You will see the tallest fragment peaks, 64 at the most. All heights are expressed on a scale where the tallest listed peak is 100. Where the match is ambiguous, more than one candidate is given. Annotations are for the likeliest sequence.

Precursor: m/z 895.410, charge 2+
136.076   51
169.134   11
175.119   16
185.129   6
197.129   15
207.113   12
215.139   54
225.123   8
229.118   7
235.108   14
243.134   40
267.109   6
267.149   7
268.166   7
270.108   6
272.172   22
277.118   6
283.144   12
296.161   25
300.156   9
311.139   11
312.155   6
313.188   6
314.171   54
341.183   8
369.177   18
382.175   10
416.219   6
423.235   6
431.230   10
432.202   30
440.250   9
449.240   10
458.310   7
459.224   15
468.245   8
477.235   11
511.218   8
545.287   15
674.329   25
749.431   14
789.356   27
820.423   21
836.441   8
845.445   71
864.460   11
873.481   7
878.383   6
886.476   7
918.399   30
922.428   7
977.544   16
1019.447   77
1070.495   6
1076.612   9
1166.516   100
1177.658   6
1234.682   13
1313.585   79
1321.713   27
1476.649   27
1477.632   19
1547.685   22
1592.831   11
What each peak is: y1 +R (175.119), y2 +P (272.172), y3 +C(+57.02) (432.202), y4 +I (545.287), y5 +E (674.329), y6 +D (789.356), y7 +E (918.399), y8 +T (1019.447), y9 +F (1166.516), y10 +F (1313.585), y11 +Y (1476.649), y12 +A (1547.685), b2 +EI (243.134), b3 +A (314.171), b4 +Y (477.235), b2-H2O (225.123), b3-H2O (296.161), b4-H2O (459.224), a2 (215.139), a4 (449.240), internal IA (185.129), internal AY-CO (207.113), internal AY (235.108), internal YF-CO (283.144), internal YF (311.139), internal AYF (382.175), imm(Y) (136.076), y11 isotope (1477.632)
Best candidate: EIAYFFTEDEIC(+57.02)PR [0.99]
Theoretical neutral mass: 1788.8029 Da | Share of listed intensity explained: 67% | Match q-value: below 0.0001 | Protein: Nucleoside diphosphate kinase (ndk, Q7N710) | Taxon: Photorhabdus laumondii | Stretches of unproven order: E1-I2

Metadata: This sample is of Photorhabdus laumondii origin. Enzymatic digestion was performed using trypsin. The mass spectrometer used for acquisition was Q Exactive.